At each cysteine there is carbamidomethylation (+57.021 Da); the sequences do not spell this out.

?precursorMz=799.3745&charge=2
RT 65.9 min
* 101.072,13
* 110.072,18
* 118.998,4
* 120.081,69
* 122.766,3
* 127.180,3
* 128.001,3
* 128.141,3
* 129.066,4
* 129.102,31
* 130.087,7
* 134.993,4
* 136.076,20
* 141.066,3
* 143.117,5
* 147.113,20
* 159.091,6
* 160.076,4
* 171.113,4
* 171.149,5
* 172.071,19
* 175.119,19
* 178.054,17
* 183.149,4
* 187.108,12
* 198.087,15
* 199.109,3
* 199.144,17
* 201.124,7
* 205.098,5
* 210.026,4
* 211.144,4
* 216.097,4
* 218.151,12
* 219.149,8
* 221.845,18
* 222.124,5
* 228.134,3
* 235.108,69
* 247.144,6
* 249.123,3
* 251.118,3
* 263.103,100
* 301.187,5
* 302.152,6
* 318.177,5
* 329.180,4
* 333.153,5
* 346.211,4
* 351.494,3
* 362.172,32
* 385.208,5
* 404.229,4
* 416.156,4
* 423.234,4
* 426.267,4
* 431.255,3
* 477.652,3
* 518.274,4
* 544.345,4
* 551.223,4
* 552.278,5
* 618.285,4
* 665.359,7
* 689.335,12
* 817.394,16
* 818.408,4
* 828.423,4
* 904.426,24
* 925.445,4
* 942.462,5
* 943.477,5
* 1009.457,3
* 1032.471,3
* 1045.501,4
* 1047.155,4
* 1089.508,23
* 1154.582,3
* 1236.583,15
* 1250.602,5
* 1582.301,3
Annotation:
147.113: y1
218.151: y2
404.229: y3
518.274: y4
689.335: y6
817.394: y8
904.426: y9
1089.508: y11
1236.583: y12
263.103: b2
362.172: b3
129.102: y1-H2O
130.087: y1-NH3
201.124: y2-NH3
235.108: a2
129.066: int. GA
172.071: int. GN
198.087: int. QS-H2O
205.098: int. FG
216.097: int. QS
219.149: int. FV-CO
247.144: int. FV
333.153: int. FGQ
101.072: immonium Q
120.081: immonium F
159.091: immonium W
Match: N[Deamidated]FVFGQSGAGNNWAK
Confidence: firm
Precursor error: +1.5 ppm
Intensity explained: 63%
Order not fixed by the main ion series: N1-F2, G5-Q6, G8-A9, G10-N11

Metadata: Origin (species): Homo sapiens. Sample conditions: material: colon tissue; method: LC-MS/MS, Q Exactive HF. Fragmentation type: HCD.